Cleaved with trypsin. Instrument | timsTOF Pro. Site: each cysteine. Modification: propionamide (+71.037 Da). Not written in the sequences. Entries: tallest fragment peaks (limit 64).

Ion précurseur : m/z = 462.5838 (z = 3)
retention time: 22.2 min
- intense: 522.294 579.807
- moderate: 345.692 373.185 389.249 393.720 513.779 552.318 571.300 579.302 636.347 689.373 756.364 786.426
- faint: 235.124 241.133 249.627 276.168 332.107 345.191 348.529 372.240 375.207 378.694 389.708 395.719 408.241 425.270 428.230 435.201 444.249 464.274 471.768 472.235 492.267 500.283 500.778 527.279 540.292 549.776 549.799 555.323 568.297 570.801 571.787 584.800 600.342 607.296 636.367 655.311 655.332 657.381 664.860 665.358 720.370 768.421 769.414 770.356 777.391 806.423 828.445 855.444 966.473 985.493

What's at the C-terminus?
That is arginine (R).

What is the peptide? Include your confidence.
GGLDTRPHYITR (high, 99%)

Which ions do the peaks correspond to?
m/z 276.168: y_2
m/z 389.249: y_3
m/z 552.318: y_4
m/z 689.373: y_5
m/z 345.191: y_5++
m/z 786.426: y_6
m/z 393.720: y_6++
m/z 471.768: y_7++
m/z 522.294: y_8++
m/z 579.807: y_9++
m/z 636.347: y_10++
m/z 664.860: y_11++
m/z 768.421: y_6-H2O
m/z 769.414: y_6-NH3
m/z 513.779: y_8-NH3++
m/z 570.801: y_9-H2O++
m/z 571.300: y_9-NH3++
m/z 373.185: int DTR
m/z 492.267: int TRPH
m/z 665.358: y_11++ M+1

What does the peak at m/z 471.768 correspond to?
m/z 471.768 is y_7++: the last 7 residues (RPHYITR), charge 2+.

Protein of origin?
Vacuolar protein sorting-associated protein 52 homolog (VPS52, Q8N1B4), residues 500 to 511.

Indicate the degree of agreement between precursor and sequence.
Computed m/z 462.5810, giving +6.1 ppm error.